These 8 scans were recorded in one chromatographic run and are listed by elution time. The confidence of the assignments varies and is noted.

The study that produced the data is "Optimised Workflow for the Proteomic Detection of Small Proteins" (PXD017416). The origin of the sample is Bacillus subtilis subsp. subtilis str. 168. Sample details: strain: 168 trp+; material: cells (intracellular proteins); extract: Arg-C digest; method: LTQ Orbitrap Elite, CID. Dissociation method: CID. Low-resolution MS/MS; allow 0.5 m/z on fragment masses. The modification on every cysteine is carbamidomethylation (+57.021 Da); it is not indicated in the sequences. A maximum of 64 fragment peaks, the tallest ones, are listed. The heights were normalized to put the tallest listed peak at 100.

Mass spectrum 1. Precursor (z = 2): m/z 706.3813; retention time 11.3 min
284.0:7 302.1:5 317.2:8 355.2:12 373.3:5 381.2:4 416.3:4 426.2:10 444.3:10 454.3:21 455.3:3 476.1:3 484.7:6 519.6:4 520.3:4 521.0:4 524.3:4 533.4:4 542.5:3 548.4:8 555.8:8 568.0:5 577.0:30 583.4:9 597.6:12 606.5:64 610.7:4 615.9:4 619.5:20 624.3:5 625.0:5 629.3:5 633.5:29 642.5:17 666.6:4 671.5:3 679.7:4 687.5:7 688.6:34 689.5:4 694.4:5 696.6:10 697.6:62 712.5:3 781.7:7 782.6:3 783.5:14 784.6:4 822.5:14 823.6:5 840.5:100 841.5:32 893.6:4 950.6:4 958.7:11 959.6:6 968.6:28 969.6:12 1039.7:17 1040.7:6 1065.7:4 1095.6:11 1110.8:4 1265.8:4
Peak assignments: 317.2 y3, 454.3 y4, 583.4 y5, 696.6 y6, 783.5 y7, 840.5 y8, 968.6 y9, 1039.7 y10, 1110.8 y11, 555.8 y11^2+, 606.5 y12^2+, 373.3 b4, 444.3 b5, 629.3 b7, 958.7 b10, 1095.6 b11, 577.0 b12^2+, 1265.8 b13, 633.5 b13^2+, 822.5 y8-18, 950.6 y9-18, 597.6 y12-18^2+, 355.2 b4-18, 426.2 b5-18, 416.3 a5, 697.6 parent-18^2+, 455.3 y4 M+1, 784.6 y7 M+1, 841.5 y8 M+1, 959.6 b10 M+1, 969.6 y9 M+1, 1040.7 y10 M+1
Peptide call: AETAAKGSIEHGLK [0.99]
Chemical formula: C60H102N18O21
Bonds covered: 12 of 13
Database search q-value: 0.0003
From protein: Small ribosomal subunit protein uS11 (rpsK, P04969)
Protein positions: 69-82

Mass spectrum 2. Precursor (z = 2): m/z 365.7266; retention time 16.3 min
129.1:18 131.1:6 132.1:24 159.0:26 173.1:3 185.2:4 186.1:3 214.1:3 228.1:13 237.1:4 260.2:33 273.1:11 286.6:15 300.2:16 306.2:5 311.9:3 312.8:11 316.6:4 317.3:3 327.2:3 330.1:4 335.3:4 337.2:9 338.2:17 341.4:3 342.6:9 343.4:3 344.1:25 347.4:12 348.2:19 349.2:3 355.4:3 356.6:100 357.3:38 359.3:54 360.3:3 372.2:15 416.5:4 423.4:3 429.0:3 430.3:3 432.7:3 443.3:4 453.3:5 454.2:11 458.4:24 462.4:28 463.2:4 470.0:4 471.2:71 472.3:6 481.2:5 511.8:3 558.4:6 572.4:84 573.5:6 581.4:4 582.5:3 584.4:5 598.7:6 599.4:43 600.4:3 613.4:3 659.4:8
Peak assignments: 132.1 y1, 260.2 y2, 359.3 y3, 458.4 y4, 572.4 y5, 286.6 y5^2+, 659.4 y6, 159.0 b2, 273.1 b3, 372.2 b4, 471.2 b5, 599.4 b6, 300.2 b6^2+, 453.3 b5-18, 454.2 b5-17, 581.4 b6-18, 131.1 a2, 344.1 a4, 443.3 a5, 356.6 parent-18^2+, 360.3 y3 M+1, 472.3 b5 M+1, 573.5 y5 M+1, 600.4 b6 M+1
Peptide call: ASNVVKL [0.99]
Chemical formula: C32H59N9O10
Bonds covered: 6 of 6
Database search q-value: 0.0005
From protein: Cold shock protein CspD (cspD, P51777)
Protein positions: 60-66

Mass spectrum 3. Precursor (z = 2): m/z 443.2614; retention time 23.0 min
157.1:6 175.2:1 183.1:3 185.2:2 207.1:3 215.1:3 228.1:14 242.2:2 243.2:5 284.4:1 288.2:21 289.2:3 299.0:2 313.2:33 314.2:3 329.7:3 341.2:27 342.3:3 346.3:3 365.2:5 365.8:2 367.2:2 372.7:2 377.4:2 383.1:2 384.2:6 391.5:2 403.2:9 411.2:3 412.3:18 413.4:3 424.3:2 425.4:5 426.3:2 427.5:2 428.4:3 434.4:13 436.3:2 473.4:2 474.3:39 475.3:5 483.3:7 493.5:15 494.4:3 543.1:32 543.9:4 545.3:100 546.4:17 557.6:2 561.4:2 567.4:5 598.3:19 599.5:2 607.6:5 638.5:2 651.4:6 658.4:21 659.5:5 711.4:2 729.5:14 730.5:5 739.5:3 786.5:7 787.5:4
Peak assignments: 288.2 y2, 403.2 y3, 474.3 y4, 545.3 y5, 658.4 y6, 329.7 y6^2+, 729.5 y7, 786.5 y8, 228.1 b3, 341.2 b4, 412.3 b5, 483.3 b6, 598.3 b7, 711.4 b8, 313.2 a4, 434.4 parent-18^2+, 413.4 b5 M+1, 475.3 y4 M+1, 546.4 y5 M+1, 599.5 b7 M+1, 659.5 y6 M+1, 730.5 y7 M+1, 787.5 y8 M+1
Peptide call: VGAIAAN(+0.98)IR [0.99]
Chemical formula: C38H68N12O12
Bonds covered: 8 of 8
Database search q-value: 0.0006
From protein: Large ribosomal subunit protein uL6 (rplF, P46898)
Protein positions: 142-150

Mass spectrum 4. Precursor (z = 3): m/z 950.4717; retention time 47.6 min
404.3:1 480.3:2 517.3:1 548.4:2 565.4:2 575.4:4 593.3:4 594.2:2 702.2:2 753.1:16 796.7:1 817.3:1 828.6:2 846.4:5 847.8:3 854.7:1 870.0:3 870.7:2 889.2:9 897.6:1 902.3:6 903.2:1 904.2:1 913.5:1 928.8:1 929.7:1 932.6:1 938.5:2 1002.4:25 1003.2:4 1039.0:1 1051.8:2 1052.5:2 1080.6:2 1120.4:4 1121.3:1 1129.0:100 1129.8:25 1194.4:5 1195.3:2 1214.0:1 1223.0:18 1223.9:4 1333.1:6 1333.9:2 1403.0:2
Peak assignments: 1403.0 y12, 1002.4 y18^2+, 1129.0 y21^2+, 753.1 y21^3+, 1223.0 y23^2+, 889.2 y25^3+, 593.3 b6, 846.4 b9, 575.4 b6-18, 828.6 b9-18, 594.2 b6 M+1
Peptide call: AIGYGMPGVTVN(+0.98)GNDPLEVYQAVKEAR [0.30] or AIGYGMPGVTVNGNDPLEVYQ(+0.98)AVKEAR [0.20] or AIGYGMPGVTVNGN(+0.98)DPLEVYQAVKEAR [0.10]

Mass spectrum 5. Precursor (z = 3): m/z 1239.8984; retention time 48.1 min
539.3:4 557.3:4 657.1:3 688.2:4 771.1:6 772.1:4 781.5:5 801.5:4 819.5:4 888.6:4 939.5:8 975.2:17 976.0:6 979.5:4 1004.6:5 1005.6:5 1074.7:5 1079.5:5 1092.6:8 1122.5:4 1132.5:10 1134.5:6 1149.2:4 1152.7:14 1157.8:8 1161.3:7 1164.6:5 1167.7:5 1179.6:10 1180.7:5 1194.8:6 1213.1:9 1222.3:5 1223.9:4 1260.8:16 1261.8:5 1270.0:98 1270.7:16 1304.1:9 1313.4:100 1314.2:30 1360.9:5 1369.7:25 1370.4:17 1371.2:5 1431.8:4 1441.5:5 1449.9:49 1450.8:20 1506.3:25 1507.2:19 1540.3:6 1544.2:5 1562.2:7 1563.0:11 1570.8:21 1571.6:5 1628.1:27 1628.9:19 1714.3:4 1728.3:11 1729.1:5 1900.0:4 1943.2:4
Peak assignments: 1132.5 y9, 1260.8 y10, 781.5 y13^2+, 975.2 y17^2+, 1157.8 y20^2+, 1270.0 y22^2+, 1313.4 y23^2+, 1370.4 y24^2+, 1449.9 y25^2+, 1570.8 y27^2+, 1628.1 y28^2+, 1728.3 y30^2+, 1152.7 y30^3+, 819.5 b7, 979.5 b8, 1092.6 b9, 1179.6 b10, 801.5 b7-18, 1074.7 b9-18, 1134.5 b20-18^2+, 1180.7 b10 M+1, 1261.8 y10 M+1
Peptide call: YVSLDQLCLSPQCGFASTEEGN(+0.98)KLTEEQQWAK [0.35] or YVSLDQLCLSPQ(+0.98)CGFASTEEGNKLTEEQQWAK [0.25] or YVSLDQLCLSPQCGFASTEEGNKLTEEQ(+0.98)QWAK [0.05] or YVSLDQLCLSPQCGFASTEEGNKLTEEQQ(+0.98)WAK [0.05]

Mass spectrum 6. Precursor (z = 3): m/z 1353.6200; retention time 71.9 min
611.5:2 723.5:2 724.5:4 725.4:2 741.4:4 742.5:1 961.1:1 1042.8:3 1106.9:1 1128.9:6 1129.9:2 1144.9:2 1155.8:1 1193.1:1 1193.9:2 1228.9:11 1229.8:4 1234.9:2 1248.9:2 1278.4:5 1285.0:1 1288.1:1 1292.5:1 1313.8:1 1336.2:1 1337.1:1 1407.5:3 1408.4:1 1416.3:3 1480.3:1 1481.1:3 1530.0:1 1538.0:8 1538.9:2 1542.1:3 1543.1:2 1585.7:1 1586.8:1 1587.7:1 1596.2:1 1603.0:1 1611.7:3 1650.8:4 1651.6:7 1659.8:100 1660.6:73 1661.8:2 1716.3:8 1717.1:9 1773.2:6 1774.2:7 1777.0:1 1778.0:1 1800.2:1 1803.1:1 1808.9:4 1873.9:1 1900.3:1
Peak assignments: 1542.1 y14, 1042.8 y18^2+, 1128.9 y20^2+, 1228.9 y22^2+, 1278.4 y23^2+, 1538.0 y27^2+, 1611.7 y28^2+, 1659.8 y29^2+, 1716.3 y30^2+, 1144.9 y30^3+, 1808.9 y32^2+, 741.4 b7, 724.5 b7-17, 725.4 b7-17 M+1, 742.5 b7 M+1, 1543.1 y14 M+1
Peptide call: ALEEANLPFN(+0.98)EQFVAEGDYTYDSGLEALQHLMSLDK [0.40] or ALEEANLPFNEQ(+0.98)FVAEGDYTYDSGLEALQHLMSLDK [0.25] or ALEEANLPFNEQFVAEGDYTYDSGLEALQ(+0.98)HLMSLDK [0.10]

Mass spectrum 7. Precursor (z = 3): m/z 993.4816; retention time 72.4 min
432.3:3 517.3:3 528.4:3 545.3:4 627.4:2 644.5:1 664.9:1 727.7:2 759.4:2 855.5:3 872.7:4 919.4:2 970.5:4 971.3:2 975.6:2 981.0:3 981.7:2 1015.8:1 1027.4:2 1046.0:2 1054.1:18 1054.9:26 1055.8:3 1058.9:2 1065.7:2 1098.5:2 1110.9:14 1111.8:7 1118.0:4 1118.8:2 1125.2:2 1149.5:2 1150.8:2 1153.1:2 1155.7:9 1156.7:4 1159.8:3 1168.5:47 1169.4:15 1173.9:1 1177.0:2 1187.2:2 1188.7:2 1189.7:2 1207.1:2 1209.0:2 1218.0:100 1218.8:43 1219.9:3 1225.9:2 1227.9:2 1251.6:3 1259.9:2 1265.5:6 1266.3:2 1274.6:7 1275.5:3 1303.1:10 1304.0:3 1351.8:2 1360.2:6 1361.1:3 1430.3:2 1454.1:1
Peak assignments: 1054.1 y19^2+, 1110.9 y20^2+, 1168.5 y21^2+, 1218.0 y22^2+, 1274.6 y23^2+, 1303.1 y24^2+, 432.3 b4, 545.3 b5, 872.7 b8, 1065.7 y9-17, 528.4 b5-17, 627.4 b6-17, 855.5 b8-17, 517.3 a5
Peptide call: MENGIVDLPATLAEALEEFKSN(+0.98)EVMVK [0.60]

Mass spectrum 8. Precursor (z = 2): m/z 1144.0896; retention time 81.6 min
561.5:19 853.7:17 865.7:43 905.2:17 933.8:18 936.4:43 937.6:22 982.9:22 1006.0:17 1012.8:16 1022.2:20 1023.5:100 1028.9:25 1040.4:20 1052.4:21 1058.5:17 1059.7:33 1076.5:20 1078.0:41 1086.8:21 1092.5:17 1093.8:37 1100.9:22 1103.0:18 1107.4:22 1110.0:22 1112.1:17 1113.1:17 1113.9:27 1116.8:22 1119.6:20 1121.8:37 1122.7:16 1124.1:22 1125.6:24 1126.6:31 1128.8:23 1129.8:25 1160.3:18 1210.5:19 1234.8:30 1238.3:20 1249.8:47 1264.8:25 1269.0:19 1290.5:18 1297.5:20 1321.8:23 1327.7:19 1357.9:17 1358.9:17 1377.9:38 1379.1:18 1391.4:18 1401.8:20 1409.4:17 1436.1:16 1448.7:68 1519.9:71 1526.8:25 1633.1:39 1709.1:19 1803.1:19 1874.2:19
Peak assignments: 865.7 y7, 936.4 y8, 1023.5 y9, 1249.8 y11, 1377.9 y12, 1448.7 y13, 1519.9 y14, 1633.1 y15, 1803.1 y17, 1874.2 y18, 1264.8 b14, 1119.6 y10-17
Peptide call: AGAVN(+0.98)AGLLAAQILSAFDEDLAR [0.40] or AGAVNAGLLAAQILSAFDEDLAR via the M+1 peak [0.05]